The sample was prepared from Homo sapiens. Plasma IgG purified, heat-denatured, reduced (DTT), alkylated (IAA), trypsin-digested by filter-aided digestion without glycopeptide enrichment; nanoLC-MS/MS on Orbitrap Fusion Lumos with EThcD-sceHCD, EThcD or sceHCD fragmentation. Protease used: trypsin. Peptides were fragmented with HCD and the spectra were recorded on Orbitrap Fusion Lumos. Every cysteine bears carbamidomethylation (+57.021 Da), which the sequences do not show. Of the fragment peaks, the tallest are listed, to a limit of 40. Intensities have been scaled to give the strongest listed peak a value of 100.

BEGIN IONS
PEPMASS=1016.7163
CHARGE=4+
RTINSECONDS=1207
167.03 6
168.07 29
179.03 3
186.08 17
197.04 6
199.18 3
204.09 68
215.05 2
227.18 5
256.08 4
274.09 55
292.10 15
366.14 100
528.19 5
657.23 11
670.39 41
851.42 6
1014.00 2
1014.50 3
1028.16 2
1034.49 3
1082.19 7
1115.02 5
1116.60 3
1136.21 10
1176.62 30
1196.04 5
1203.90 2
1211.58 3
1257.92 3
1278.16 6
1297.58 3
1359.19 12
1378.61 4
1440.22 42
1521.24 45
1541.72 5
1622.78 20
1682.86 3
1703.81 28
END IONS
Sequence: no reliable match
Measured neutral mass: 4062.836 Da